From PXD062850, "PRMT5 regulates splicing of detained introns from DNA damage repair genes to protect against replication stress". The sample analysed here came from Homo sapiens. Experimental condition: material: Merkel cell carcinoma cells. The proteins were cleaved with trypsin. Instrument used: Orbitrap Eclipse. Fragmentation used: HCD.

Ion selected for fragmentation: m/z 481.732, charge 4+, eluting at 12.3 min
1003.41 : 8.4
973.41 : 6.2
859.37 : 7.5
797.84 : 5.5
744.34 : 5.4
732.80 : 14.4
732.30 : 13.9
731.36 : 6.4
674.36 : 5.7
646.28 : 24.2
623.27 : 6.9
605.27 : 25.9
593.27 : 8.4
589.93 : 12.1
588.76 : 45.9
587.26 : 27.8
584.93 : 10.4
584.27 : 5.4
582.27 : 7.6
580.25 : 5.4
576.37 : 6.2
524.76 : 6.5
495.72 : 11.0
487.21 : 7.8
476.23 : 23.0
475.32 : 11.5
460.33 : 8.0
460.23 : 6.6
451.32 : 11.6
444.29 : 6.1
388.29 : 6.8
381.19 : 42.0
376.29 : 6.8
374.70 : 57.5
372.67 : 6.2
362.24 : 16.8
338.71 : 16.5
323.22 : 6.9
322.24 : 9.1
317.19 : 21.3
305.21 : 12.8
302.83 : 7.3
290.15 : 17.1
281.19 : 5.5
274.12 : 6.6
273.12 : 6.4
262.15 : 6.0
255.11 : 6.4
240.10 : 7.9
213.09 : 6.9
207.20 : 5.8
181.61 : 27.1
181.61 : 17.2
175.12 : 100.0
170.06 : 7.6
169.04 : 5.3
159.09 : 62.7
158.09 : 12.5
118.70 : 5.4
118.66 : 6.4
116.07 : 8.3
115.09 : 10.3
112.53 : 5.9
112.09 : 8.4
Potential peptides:
1. [TMTpro]-RGDDWNDREWDR (secure, 99%)
Chemical formula: C75[13C]7H119N25[15N]2O27; Theoretical neutral mass: 1922.8944 Da; Explained intensity: 65%; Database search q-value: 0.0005; Source protein: Serrate RNA effector molecule homolog (SRRT, Q9BXP5); Location: 34-45; Taxon: Homo sapiens; Residues whose order the peaks leave open: G2-D3
Matched peaks:
| m/z | ion |
|---|---|
| 112.09 | immonium R-NH3 |
| 158.09 | y1-NH3 |
| 159.09 | immonium W |
| 175.12 | y1 |
| 273.12 | y2-NH3 |
| 290.15 | y2 |
| 305.21 | cleaved tag |
| 317.19 | b3^2 |
| 372.67 | y5-NH3^2 |
| 374.70 | b4^2 |
| 381.19 | y5^2 |
| 476.23 | y3 |
| 487.21 | y7-NH3^2 |
| 495.72 | y7^2 |
| 524.76 | b6^2 |
| 580.25 | y8-NH3^2 |
| 582.27 | b7^2 |
| 587.26 | y4-H2O |
| 588.76 | y8^2 |
| 605.27 | y4 |
| 646.28 | y9^2 |
| 731.36 | b4-NH3 |
| 732.30 | y11^2 |
| 732.80 | y11^2 iso1 |
| 744.34 | y5-NH3 |
| 859.37 | y6-NH3 |
| 973.41 | y7-NH3 |